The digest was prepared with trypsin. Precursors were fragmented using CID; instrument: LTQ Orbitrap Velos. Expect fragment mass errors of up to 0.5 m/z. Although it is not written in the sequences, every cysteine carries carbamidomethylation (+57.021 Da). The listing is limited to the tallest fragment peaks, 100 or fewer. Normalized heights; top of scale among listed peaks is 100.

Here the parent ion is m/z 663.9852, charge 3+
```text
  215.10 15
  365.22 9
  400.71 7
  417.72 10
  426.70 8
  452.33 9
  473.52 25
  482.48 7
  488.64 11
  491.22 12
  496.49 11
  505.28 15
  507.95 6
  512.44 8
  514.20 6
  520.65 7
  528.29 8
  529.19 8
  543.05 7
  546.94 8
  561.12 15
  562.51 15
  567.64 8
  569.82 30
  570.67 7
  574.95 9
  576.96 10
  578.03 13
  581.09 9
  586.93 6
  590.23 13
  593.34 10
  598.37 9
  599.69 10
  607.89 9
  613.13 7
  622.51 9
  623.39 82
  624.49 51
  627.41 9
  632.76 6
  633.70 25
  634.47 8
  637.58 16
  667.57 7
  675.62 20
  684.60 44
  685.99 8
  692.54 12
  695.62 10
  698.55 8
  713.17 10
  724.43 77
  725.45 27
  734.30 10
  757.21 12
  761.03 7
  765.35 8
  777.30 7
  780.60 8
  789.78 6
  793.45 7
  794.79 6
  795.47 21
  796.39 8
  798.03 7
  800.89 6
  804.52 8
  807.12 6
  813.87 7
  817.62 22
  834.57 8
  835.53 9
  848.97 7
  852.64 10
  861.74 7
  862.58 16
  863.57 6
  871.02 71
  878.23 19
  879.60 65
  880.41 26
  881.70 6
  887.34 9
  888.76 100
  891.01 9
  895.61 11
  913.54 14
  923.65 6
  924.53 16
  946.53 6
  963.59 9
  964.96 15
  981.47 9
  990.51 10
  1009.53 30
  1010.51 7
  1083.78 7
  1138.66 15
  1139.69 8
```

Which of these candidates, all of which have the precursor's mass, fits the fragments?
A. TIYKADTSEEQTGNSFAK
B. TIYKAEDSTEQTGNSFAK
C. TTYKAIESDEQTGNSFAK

A, which is TIYKADTSEEQTGNSFAK.

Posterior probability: 0.99
Fragment annotation:
* 215.10 = b2
* 365.22 = y3
* 452.33 = y4
* 491.22 = y9^2+
* 496.49 = b9-H2O^2+
* 505.28 = b9^2+
* 569.82 = b10^2+
* 599.69 = y11^2+
* 623.39 = y6
* 684.60 = b12^2+
* 692.54 = b6
* 713.17 = b13^2+
* 724.43 = y7
* 725.45 = y7 isotope
* 793.45 = b7
* 807.12 = y15^2+
* 879.60 = y16-H2O^2+
* 887.34 = b16^2+
* 888.76 = y16^2+
* 981.47 = y9
* 1009.53 = b9
* 1010.51 = b9 isotope
* 1138.66 = b10
* 1139.69 = b10 isotope